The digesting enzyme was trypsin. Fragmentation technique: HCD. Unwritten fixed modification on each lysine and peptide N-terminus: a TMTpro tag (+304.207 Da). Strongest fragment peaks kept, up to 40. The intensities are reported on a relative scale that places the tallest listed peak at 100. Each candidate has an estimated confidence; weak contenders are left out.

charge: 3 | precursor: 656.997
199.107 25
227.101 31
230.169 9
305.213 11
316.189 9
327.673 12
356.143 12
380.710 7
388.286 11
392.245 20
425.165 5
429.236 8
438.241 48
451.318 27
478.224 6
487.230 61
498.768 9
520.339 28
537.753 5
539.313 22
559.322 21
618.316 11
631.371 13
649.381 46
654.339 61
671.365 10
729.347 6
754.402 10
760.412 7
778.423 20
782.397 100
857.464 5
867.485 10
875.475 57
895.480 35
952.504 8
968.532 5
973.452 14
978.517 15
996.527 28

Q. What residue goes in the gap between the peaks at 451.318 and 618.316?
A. Gap 166.998: serine (S) with phosphorylation, residue mass 166.998.

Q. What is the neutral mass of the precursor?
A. Computed: 1967.969 Da. Method: (m/z − 1.00728) × 3.

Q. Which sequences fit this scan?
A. SFDQLTPEES(+79.97)K
Chance of being right: 99%

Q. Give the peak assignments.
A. [(199.11, "int TP"), (227.10, "int PE"), (305.21, "cleaved tag"), (356.14, "int PEE"), (392.25, "b1"), (438.24, "y5-98^2+"), (451.32, "y1"), (478.22, "y5-18^2+"), (487.23, "y5^2+"), (520.34, "y2-98"), (537.75, "y6^2+"), (539.31, "b2"), (618.32, "y2"), (649.38, "y3-98"), (654.34, "b3"), (729.35, "y3-18"), (754.40, "a4"), (778.42, "y4-98"), (782.40, "b4"), (867.49, "a5"), (875.48, "y5-98"), (895.48, "b5"), (968.53, "a6"), (973.45, "y5"), (978.52, "b6-18"), (996.53, "b6")]